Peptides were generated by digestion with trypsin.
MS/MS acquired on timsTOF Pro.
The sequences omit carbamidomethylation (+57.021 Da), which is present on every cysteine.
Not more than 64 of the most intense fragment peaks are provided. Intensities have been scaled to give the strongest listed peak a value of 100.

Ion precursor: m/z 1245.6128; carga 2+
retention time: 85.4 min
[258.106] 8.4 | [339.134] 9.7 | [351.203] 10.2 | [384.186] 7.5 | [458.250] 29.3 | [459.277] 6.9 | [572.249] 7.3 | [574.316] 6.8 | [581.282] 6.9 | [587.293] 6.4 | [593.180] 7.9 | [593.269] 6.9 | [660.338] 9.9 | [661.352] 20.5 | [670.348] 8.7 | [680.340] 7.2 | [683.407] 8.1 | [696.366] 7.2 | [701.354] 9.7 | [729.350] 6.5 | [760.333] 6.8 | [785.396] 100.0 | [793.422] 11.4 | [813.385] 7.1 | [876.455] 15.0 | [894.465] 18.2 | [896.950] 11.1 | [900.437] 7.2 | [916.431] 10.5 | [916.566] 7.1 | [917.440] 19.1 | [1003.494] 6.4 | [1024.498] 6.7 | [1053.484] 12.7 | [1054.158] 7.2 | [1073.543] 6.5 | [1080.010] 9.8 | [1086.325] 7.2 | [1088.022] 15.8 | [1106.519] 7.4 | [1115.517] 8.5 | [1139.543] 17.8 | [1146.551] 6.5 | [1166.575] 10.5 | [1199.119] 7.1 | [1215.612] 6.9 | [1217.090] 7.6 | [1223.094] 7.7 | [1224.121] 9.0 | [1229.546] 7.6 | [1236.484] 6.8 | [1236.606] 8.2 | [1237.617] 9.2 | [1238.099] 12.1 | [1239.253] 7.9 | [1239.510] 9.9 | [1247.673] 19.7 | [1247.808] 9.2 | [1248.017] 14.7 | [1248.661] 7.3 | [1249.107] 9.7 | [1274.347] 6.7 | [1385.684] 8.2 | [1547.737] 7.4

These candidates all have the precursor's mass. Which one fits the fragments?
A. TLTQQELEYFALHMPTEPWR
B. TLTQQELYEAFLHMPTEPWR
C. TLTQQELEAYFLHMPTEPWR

A, peptide TLTQQELEYFALHMPTEPWR.

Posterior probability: 99%
Assigned peaks: {"y3": 458.250, "y4": 587.293, "b6": 701.354, "y6": 785.396, "y7": 916.431, "y8": 1053.484, "y17(2+)": 1088.022, "b9": 1106.519, "y9": 1166.575, "precursor-H2O(2+)": 1236.606, "y10": 1237.617, "y12": 1547.737}